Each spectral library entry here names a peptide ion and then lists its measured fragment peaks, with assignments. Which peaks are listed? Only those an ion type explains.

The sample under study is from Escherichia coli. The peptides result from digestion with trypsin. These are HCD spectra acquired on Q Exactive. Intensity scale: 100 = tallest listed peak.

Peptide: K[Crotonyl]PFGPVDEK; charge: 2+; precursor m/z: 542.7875
102.055 <5.73> [immonium E]
120.081 <5.77> [immonium F]
127.087 <4.23> [int. GP-28]
129.102 <45.61> [y1-18]
130.086 <26.51> [y1-17]
147.113 <39.65> [y1]
155.082 <5.57> [int. GP]
169.133 <51.24> [a1]
217.133 <21.93> [int. PF-28]
245.129 <14.22> [int. PF]
254.150 <6.07> [int. GPV]
258.145 <71.38> [y2-18]
266.186 <31.86> [a2]
276.155 <55.49> [y2]
294.181 <29.22> [b2]
302.150 <16.82> [int. PFG]
312.155 <19.81> [int. PVD]
369.179 <23.23> [int. GPVD]
391.182 <24.19> [y3]
441.200 <4.29> [int. PVDE]
441.250 <49.45> [b3]
444.726 <41.61> [y8^2+]
569.296 <4.35> [y5-18]
587.305 <30.47> [y5]
613.298 <30.28> [int. PFGPVD]
644.325 <84.84> [y6]
791.392 <80.66> [y7]
809.419 <29.66> [b7]
870.432 <12.54> [y8-18]
888.447 <100.00> [y8]
Chance of being right: 99%

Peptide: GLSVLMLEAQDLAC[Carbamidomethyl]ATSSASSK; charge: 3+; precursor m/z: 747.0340
101.071 <18.91> [immonium Q]
104.053 <19.42> [immonium M]
129.102 <44.23> [y1-18]
130.086 <15.80> [y1-17]
133.043 <30.97> [immonium C(cam)]
143.118 <50.83> [a2]
147.113 <33.28> [y1]
171.113 <35.01> [b2]
185.165 <19.33> [int. VL-28]
200.103 <21.13> [int. AQ]
204.080 <19.54> [int. AC[Carbamidomethyl]-28]
213.160 <14.84> [int. VL]
215.139 <14.27> [int. LE-28]
217.137 <27.80> [int. LM-28]
229.118 <16.33> [int. DL]
232.075 <20.85> [int. AC[Carbamidomethyl]]
234.145 <23.46> [y2]
240.134 <52.68> [b3-18]
243.133 <23.23> [int. LE]
244.092 <16.81> [int. QD]
245.132 <32.26> [int. LM]
258.145 <28.65> [b3]
315.131 <40.79> [int. AQD]
321.176 <35.62> [y3]
339.203 <59.36> [b4-18]
357.215 <19.91> [b4]
392.214 <24.74> [y4]
449.700 <15.90> [y9^2+]
452.287 <15.08> [b5-18]
479.246 <37.33> [y5]
566.279 <57.50> [y6]
583.327 <22.84> [b6-18]
601.339 <15.07> [b6]
667.326 <91.47> [y7]
738.364 <82.89> [y8]
898.392 <100.00> [y9]
969.431 <84.36> [y10]
1082.513 <16.41> [y11]
1157.591 <14.33> [b11]
1197.540 <22.38> [y12]
Chance of being right: 99%

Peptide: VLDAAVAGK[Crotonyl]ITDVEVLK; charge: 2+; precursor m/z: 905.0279
129.102 <100.00> [y1-18]
147.113 <33.65> [y1]
185.165 <38.38> [a2]
213.160 <26.52> [b2]
260.197 <25.49> [y2]
328.187 <53.77> [b3]
399.224 <35.31> [b4]
442.267 <19.31> [a5]
470.262 <45.01> [b5]
488.308 <24.41> [y4]
587.376 <23.71> [y5]
1169.678 <60.43> [y10]
1240.716 <67.66> [y11]
1339.784 <24.98> [y12]
Chance of being right: 90%

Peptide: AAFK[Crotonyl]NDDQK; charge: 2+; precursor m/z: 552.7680
101.071 <1.88> [immonium Q]
115.087 <36.99> [a2]
120.081 <100.00> [immonium F]
129.102 <19.37> [y1-18]
130.086 <11.11> [y1-17]
143.082 <19.10> [b2]
147.113 <17.99> [y1]
257.160 <14.69> [y2-18]
258.144 <25.03> [y2-17]
275.171 <22.21> [y2]
311.172 <4.50> [int. K[Crotonyl]N]
344.198 <13.14> [int. FK[Crotonyl]]
390.197 <10.37> [y3]
408.197 <6.76> [y6^2+]
481.734 <2.76> [y7^2+]
505.226 <4.81> [y4]
541.228 <4.47> [int. K[Crotonyl]NDD]
602.245 <4.72> [y5-17]
619.267 <40.23> [y5]
815.390 <33.83> [y6]
945.436 <3.19> [y7-17]
962.460 <19.87> [y7]
Chance of being right: 99%

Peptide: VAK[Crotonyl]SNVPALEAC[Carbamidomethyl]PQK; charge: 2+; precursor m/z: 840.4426
129.102 <2.28> [y1-18]
143.117 <1.79> [a2]
202.082 <2.31> [int. SN]
226.118 <7.39> [int. PQ]
258.145 <1.82> [y2-17]
266.149 <1.72> [int. K[Crotonyl]S-18]
268.165 <9.06> [int. AK[Crotonyl]]
275.173 <2.05> [y2]
284.161 <9.59> [int. K[Crotonyl]S]
301.152 <5.05> [int. SNV]
349.222 <1.68> [b3-18]
354.213 <1.91> [y3-18]
355.198 <8.82> [y3-17]
367.234 <37.01> [b3]
372.225 <29.57> [y3]
380.193 <2.12> [int. K[Crotonyl]SN-18]
398.203 <11.05> [int. K[Crotonyl]SN]
411.224 <5.86> [int. PALE]
436.253 <2.07> [b4-18]
454.271 <3.17> [b4]
482.260 <2.49> [int. PALEA]
497.270 <8.50> [int. K[Crotonyl]SNV]
514.248 <1.90> [y4-18]
532.257 <10.24> [y4]
550.299 <2.79> [b5-18]
551.285 <5.68> [b5-17]
568.309 <12.99> [b5]
603.291 <12.87> [y5]
642.294 <18.08> [int. PALEAC[Carbamidomethyl]]
649.366 <2.14> [b6-18]
650.351 <5.63> [b6-17]
667.374 <8.69> [b6]
732.335 <6.26> [y6]
845.420 <3.06> [y7]
916.457 <2.69> [y8]
1013.509 <100.00> [y9]
1112.580 <10.63> [y10]
1313.654 <19.15> [y12]
Chance of being right: 99%